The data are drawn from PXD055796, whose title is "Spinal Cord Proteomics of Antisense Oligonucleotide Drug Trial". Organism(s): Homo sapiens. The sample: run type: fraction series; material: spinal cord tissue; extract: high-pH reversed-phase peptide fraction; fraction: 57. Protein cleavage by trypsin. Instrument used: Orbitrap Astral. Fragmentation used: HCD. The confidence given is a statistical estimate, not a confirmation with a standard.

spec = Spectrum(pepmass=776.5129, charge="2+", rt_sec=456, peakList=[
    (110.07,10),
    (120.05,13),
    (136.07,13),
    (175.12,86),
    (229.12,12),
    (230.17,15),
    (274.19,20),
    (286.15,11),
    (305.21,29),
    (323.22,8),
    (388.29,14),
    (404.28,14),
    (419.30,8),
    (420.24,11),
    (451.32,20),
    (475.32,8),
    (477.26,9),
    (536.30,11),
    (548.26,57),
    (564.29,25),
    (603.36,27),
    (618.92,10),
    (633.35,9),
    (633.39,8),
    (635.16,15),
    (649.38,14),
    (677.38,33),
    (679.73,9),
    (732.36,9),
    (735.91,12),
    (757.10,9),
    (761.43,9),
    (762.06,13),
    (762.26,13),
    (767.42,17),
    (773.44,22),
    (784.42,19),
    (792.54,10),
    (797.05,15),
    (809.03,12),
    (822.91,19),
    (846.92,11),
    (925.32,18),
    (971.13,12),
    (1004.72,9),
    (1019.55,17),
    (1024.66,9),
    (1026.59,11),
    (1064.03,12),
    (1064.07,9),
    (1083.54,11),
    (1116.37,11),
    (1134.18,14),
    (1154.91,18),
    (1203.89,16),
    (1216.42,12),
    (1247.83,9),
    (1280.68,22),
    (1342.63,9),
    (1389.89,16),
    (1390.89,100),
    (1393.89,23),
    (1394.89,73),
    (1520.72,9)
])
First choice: [TMTpro]-VLK[TMTpro]PAFLR (prob. 35%)
Annotation: 175.12 (y1) | 603.36 (y5) | 404.28 (b1) | 305.21 (intact tag)